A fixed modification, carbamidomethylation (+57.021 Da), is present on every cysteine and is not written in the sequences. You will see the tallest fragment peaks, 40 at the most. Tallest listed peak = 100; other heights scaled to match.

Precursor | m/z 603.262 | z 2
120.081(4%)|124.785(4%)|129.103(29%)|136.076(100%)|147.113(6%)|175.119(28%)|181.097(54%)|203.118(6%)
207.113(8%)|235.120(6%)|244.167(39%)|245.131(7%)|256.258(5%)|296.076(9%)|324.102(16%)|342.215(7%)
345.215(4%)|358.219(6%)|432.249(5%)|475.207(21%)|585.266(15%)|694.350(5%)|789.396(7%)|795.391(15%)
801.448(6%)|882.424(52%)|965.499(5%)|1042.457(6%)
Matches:
- YCSTFDSTPK - confident, 99%
Mods: only the fixed ones
Elemental formula: C52H76N12O19S
Backbone bonds with an ion: 8 of 9
Protein: 3-oxo-tetronate kinase (BruAb2_0144, Q579U4)
Residues: 82-91
Protein's organism: Brucella abortus
Observed mass: 1204.509 Da
Residues the ladder does not order: F5-D6
Ion assignments: 120.081 = imm(F), 129.103 = y1-18, 136.076 = imm(Y), 147.113 = y1, 244.167 = y2, 324.102 = b2, 345.215 = y3, 432.249 = y4, 694.350 = y6, 795.391 = y7, 882.424 = y8, 1042.457 = y9

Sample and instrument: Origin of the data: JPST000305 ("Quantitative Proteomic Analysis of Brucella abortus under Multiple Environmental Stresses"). Taxon: Brucella abortus. Experimental condition: strain: 104-M; material: cells. Protein cleavage by trypsin. Data were collected on Q Exactive.